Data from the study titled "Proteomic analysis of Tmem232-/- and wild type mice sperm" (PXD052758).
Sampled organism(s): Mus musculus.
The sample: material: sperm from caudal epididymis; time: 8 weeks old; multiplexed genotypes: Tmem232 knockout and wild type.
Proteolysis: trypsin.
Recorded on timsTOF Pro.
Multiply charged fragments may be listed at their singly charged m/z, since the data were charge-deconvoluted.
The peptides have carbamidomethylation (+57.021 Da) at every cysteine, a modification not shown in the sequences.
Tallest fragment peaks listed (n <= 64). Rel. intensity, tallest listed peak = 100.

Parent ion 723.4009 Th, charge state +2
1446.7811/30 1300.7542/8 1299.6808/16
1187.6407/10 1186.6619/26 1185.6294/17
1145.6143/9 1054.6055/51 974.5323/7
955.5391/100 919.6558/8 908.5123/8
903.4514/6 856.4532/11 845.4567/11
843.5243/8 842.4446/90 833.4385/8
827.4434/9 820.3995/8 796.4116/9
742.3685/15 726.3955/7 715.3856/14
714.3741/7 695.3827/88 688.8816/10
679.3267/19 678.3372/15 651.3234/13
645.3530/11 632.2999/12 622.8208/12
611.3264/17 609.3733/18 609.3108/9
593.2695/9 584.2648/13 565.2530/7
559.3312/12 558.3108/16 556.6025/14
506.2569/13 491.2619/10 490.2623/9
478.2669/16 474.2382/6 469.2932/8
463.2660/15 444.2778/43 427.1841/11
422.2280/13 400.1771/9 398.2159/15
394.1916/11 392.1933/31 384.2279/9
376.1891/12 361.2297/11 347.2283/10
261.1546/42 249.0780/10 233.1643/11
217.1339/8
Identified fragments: y(3) at 347.2283, y(4) at 444.2778, y(5) at 558.3108, y(6) at 695.3827, y(7) at 842.4446, y(8) at 955.5391, y(8)^2+ at 478.2669, y(9) at 1054.6055, y(10) at 1185.6294, b(2) at 261.1546, b(3) at 392.1933, b(4) at 491.2619, b(11) at 1299.6808, a(2) at 233.1643, a(4) at 463.2660, int(IFH) at 398.2159
Possible identities:
1) FLMVIFHNPSLK: 0.99
Calculated mass: 1444.7901 Da
Error: -2.0 ppm
Explained intensity: 51%
Bonds covered: 9 of 11
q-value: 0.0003
Protein match: Protein disulfide-isomerase-like protein of the testis (Pdilt, Q9DAN1)
Protein's organism: Mus musculus
Residues whose order the peaks leave open: F1-L2, S10-L11